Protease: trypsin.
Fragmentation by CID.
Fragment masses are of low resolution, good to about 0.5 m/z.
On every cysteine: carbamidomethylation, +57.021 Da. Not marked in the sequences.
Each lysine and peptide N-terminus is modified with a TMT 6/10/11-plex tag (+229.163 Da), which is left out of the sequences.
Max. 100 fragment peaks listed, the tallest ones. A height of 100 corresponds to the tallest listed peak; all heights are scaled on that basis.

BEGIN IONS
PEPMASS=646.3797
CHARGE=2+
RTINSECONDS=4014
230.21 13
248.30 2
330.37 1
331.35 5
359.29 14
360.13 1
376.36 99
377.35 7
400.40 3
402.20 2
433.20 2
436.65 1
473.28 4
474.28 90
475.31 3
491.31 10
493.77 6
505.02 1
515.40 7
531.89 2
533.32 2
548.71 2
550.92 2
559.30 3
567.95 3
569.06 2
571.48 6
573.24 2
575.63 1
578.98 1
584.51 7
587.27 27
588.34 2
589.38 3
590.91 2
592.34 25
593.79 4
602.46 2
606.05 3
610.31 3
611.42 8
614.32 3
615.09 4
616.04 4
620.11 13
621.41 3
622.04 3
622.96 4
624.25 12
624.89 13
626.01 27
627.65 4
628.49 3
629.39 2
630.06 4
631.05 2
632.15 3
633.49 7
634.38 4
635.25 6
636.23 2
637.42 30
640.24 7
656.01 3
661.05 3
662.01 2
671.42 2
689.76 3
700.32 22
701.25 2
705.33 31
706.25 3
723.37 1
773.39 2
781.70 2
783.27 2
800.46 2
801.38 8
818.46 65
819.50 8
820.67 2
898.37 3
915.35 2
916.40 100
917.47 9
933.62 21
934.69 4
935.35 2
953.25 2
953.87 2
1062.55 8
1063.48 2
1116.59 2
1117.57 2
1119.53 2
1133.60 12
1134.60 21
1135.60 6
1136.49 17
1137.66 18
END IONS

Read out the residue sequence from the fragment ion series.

The 2+ precursor ion, m/z 646.3797, has neutral mass 1290.745 Da.

y-ion series, C-terminus onward, starting at 19.018 (water plus a proton):
y1 376.36: +357.34 = K(+229.16)
y2 491.31: +114.95 = D
y3 592.34: +101.03 = T
y4 705.33: +112.99 = L/I
y5 818.46: +113.13 = L/I
y6 933.62: +115.16 = D
Interval from the last y ion to the full peptide (MH+): 358.13 = E with the terminal +229.16

b ladder as read from the N-terminus, with a proton (1.007) as the base:
b2 474.28: +473.27 = a gap consistent with D + E, or F + P, or L/I + M, or M(+15.99) + P, after taking off the terminal +229.16
b3 587.27: +112.99 = L/I
b4 700.32: +113.05 = L/I
b5 801.38: +101.06 = T
b6 916.40: +115.02 = D
The whole peptide (MH+ - H2O) lies 357.34 above the last b ion, matching K(+229.16)

Sequence matched: EDIITDK (theoretical mass 1290.744 Da). The steps do not tell L from I, so the letters chosen there are not shown by the ladders.

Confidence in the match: 0.99
Peak annotations:
ion	m/z
b6	916.40
y1	376.36
b2	474.28
y5	818.46
y4	705.33
prec-H2O^2	637.42
b3	587.27
y3	592.34
b4	700.32
y6	933.62
b1 or y1-NH3	359.29
y2	491.31
b6 isotope	917.47
b5	801.38
y5 isotope	819.50
y1 isotope	377.35
y2-H2O	473.28
y6 isotope	934.69
b6-H2O	898.37
y4 isotope	706.25
b2 isotope	475.31
a3	559.30
b4 isotope	701.25
b3 isotope	588.34